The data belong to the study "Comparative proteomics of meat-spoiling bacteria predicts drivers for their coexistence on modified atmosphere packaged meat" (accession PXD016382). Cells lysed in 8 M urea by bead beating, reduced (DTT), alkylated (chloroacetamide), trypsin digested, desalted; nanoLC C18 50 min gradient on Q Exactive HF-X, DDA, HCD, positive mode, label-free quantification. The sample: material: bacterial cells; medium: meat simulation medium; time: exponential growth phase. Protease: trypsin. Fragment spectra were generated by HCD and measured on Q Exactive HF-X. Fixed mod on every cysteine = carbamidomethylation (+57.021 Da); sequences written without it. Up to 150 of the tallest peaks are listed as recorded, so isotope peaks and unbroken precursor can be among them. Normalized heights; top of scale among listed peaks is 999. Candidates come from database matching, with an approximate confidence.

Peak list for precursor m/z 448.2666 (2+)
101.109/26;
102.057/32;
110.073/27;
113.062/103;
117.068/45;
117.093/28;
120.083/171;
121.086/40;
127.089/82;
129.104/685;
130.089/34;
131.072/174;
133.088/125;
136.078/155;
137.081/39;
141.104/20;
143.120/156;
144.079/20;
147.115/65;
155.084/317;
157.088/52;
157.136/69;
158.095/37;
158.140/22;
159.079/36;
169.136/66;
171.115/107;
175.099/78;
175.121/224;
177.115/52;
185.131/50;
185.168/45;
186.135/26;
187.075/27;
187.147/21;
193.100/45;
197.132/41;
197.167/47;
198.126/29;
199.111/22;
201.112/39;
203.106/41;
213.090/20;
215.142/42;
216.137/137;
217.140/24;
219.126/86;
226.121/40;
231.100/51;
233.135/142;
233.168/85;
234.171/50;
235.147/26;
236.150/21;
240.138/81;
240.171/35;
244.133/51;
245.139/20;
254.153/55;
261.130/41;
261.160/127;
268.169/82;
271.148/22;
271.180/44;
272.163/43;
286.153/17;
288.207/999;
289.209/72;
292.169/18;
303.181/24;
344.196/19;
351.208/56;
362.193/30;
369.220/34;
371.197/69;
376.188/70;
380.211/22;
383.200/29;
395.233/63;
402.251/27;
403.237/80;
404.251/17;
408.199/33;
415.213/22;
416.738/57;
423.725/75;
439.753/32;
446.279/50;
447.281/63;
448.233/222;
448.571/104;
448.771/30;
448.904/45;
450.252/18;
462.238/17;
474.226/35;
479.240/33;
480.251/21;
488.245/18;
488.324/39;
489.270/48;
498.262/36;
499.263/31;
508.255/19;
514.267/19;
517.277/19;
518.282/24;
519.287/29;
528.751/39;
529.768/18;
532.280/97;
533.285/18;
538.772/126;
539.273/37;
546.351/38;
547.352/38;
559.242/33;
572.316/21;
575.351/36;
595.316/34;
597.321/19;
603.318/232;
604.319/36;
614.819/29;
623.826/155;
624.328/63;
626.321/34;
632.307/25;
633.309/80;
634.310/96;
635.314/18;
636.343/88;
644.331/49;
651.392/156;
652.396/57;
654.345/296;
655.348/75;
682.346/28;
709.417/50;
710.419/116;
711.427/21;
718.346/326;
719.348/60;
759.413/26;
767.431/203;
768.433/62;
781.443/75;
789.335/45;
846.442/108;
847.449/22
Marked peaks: {"101.109": "a1", "120.083": "imm F", "121.086": "imm F iso1", "158.095": "y1-NH3", "175.121": "y1", "286.153": "y2-NH3", "303.181": "y2", "439.753": "parent-NH3^2+", "446.279": "b4", "450.252": "y3", "597.321": "y4", "654.345": "y5", "655.348": "y5 iso1", "767.431": "y6", "768.433": "y6 iso1"}
Ranking:
1) KLGFFQR - fairly high
Precursor error: +12.4 ppm
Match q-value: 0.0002
Protein match: Septum site-determining protein MinD (minD, A0A1D2KDS7)
Location: 252-258
Species: Brochothrix thermosphacta
Order not fixed by the main ion series: none